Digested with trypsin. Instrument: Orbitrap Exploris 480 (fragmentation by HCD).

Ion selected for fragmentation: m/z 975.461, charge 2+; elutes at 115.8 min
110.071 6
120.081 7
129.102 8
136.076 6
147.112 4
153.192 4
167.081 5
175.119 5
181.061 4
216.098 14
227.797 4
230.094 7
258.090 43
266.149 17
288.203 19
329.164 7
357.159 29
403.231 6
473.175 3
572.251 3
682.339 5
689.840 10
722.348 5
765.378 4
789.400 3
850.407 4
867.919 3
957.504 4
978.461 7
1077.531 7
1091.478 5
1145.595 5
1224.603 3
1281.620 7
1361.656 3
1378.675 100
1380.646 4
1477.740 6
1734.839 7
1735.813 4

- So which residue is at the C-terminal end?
  The residue is arginine (R).

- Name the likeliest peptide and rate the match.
  SQPC[Carbamidomethyl]VPGFVQQGFDDLR
Posterior probability: 0.99
Next best: none

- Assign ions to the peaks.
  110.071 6 ?
120.081 7 imm F
129.102 8 ?
136.076 6 ?
147.112 4 ?
153.192 4 ?
167.081 5 ?
175.119 5 y1
181.061 4 ?
216.098 14 b2
227.797 4 ?
230.094 7 internal PC[Carbamidomethyl]-CO
258.090 43 internal PC[Carbamidomethyl]
266.149 17 ?
288.203 19 y2
329.164 7 ?
357.159 29 internal PC[Carbamidomethyl]V
403.231 6 y3
473.175 3 b4
572.251 3 b5
682.339 5 ?
689.840 10 y12(2+)
722.348 5 y6
765.378 4 ?
789.400 3 ?
850.407 4 y7
867.919 3 y15(2+)
957.504 4 ?
978.461 7 y8
1077.531 7 y9
1091.478 5 ?
1145.595 5 ?
1224.603 3 y10
1281.620 7 y11
1361.656 3 y12-NH3
1378.675 100 y12
1380.646 4 ?
1477.740 6 y13
1734.839 7 y15
1735.813 4 ?

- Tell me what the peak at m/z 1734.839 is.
  At m/z 1734.839: y15, corresponding to the last 15 residues (PCVPGFVQQGFDDLR), charge 1+.

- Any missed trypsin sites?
  Missed sites: 0.

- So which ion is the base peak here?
  The peak at m/z 1378.675 belongs to y12, i.e. the last 12 residues (PGFVQQGFDDLR), charge 1+.

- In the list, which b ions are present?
  b2, b4 and b5.